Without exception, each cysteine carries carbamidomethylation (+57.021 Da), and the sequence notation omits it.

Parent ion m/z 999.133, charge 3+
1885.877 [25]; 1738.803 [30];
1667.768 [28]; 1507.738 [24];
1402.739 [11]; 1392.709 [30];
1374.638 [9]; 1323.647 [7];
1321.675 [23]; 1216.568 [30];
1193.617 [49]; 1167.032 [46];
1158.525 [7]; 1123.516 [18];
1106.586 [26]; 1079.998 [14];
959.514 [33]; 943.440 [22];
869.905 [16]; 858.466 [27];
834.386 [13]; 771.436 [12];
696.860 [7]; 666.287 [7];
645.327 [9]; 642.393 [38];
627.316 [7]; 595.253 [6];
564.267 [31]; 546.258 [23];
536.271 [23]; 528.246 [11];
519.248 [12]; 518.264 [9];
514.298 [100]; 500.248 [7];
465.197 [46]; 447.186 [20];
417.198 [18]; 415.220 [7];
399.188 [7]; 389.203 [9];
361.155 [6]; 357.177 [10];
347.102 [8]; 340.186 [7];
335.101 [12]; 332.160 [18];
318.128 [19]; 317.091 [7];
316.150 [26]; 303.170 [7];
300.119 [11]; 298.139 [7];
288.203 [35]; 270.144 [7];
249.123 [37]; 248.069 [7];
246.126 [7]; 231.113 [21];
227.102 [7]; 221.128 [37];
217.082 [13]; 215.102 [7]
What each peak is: 288.20 [y2 +IR], 514.30 [y4 +PE], 642.39 [y5 +K], 771.44 [y6 +E], 858.47 [y7 +S], 959.51 [y8 +T], 1106.59 [y9 +F], 1193.62 [y10 +S], 1321.68 [y11 +Q], 1392.71 [y12 +A], 696.86 [y12^2], 1507.74 [y13 +D], 1667.77 [y14 +C], 834.39 [y14^2], 1738.80 [y15 +A], 869.91 [y15^2], 1885.88 [y16 +F], 943.44 [y16^2], 1080.00 [y18^2 +CI], 1123.52 [y19^2 +S], 1167.03 [y20^2 +S], 1216.57 [y21^2 +V], 249.12 [b2 +FT], 465.20 [b4 +TD], 564.27 [b5 +V], 1158.53 [y20-17^2], 231.11 [b2-18], 332.16 [b3-18], 447.19 [b4-18], 546.26 [b5-18], 645.33 [b6-18], 221.13 [a2], 536.27 [a5], 215.10 [int DV], 217.08 [int TD], 227.10 [int PE], 248.07 [int SC], 298.14 [int TDV-18], 300.12 [int TTD-18], 316.15 [int TDV], 317.09 [int SSC-18], 318.13 [int TTD], 335.10 [int SSC], 340.19 [int PEI], 347.10 [int ACD], 361.16 [int SCI], 415.22 [int TDVV], 417.20 [int TTDV]
Sequence: FTTDVVSSCIFACDAQSFTSEKPEIR, confident
PTMs: only the fixed ones
Intensity explained: 89%
Backbone bonds with an ion: 20 of 25
Species: Aedes aegypti
Residues the ladder does not order: F1-T2, T3-D4, C9-I10, P23-E24, I25-R26

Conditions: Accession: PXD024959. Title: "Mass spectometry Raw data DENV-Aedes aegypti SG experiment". Species listed for the study: Aedes aegypti and Dengue virus. Digestion protease: trypsin.